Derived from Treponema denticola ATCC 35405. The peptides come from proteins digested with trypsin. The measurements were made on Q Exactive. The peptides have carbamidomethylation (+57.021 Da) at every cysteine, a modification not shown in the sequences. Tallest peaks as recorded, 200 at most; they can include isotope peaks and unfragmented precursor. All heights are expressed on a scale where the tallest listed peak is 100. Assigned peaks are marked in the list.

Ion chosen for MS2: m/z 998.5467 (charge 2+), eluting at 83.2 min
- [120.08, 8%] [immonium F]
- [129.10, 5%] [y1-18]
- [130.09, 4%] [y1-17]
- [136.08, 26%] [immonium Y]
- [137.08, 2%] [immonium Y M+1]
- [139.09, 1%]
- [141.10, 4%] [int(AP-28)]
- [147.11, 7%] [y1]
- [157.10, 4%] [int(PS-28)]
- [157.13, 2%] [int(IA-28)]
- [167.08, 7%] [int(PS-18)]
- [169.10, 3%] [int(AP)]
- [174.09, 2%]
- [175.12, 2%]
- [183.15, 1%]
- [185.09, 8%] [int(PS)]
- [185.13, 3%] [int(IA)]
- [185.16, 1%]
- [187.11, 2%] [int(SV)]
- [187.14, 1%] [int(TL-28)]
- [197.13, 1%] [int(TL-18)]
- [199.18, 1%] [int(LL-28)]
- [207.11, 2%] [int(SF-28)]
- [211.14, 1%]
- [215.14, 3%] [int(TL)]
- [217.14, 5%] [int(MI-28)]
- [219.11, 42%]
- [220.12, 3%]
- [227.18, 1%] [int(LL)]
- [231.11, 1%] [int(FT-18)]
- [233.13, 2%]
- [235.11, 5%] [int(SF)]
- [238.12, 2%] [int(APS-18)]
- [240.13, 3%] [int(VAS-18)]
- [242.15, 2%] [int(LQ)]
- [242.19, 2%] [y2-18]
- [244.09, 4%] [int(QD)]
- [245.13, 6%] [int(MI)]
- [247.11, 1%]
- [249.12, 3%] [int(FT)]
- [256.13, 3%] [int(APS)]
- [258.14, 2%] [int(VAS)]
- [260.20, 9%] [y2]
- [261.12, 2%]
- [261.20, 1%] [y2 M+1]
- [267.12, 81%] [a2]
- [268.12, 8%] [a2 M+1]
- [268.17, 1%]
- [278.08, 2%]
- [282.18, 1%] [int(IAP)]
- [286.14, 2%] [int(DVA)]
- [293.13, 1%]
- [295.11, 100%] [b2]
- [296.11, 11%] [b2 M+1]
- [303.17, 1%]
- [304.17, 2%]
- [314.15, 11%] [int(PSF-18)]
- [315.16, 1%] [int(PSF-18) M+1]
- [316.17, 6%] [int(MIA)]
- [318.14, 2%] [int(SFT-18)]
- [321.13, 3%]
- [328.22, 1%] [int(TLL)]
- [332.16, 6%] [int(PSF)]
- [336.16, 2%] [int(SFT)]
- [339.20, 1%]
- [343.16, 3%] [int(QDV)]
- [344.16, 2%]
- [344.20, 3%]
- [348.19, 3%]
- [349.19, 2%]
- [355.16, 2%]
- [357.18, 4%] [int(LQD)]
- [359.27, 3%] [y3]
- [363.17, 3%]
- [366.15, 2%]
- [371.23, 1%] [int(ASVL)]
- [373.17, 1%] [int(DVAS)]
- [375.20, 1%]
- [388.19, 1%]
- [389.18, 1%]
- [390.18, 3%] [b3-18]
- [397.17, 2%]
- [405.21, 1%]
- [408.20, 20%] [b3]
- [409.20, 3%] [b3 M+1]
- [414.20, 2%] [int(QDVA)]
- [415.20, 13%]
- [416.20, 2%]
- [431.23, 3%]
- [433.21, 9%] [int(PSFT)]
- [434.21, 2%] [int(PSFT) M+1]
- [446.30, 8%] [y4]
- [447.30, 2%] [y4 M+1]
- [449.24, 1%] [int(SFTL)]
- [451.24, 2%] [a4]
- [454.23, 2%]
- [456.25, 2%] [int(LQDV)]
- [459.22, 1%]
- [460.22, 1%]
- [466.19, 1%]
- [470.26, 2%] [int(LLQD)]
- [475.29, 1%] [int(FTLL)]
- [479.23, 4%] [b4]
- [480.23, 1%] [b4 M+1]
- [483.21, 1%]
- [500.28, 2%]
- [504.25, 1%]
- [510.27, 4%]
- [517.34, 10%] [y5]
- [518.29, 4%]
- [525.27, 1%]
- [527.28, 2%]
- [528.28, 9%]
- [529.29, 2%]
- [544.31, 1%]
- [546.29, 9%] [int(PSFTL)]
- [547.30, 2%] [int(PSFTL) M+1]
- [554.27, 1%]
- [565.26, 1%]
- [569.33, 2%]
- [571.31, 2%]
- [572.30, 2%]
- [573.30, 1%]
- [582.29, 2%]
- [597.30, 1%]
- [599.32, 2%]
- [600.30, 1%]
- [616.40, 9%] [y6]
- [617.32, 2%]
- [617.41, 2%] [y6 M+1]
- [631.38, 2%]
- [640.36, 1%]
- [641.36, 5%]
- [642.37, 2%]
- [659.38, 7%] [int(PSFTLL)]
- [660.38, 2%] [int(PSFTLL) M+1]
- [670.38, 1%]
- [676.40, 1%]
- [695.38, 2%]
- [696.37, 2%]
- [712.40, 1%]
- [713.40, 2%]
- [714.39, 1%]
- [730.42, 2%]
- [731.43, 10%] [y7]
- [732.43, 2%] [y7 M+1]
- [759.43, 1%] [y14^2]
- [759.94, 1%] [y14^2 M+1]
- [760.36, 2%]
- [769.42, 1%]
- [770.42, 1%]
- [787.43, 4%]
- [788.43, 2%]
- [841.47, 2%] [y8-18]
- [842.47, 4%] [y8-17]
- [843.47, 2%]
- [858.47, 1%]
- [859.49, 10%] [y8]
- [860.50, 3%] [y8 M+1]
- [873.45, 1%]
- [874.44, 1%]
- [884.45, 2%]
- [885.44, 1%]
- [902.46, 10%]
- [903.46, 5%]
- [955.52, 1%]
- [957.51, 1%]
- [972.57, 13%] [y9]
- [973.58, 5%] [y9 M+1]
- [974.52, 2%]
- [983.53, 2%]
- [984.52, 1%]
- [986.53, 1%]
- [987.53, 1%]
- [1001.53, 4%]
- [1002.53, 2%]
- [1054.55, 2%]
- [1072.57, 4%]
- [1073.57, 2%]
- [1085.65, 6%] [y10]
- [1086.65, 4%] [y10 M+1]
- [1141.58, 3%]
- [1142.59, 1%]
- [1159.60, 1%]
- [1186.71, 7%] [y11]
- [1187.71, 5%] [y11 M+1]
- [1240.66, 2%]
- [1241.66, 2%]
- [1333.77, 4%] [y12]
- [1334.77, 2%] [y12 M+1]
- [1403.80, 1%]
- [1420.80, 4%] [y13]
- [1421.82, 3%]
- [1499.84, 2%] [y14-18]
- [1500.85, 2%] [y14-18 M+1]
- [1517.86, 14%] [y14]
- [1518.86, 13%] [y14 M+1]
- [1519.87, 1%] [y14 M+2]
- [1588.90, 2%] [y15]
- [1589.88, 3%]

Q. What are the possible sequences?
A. YMIAPSFTLLQDVASVLK - 99%

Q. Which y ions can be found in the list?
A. y1, y2, y3, y4, y5, y6, y7, y8, y9, y10, y11, y12, y13, y14 and y15.

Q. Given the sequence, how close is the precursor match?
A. The calculated m/z is 998.5448, so the error is +1.9 ppm.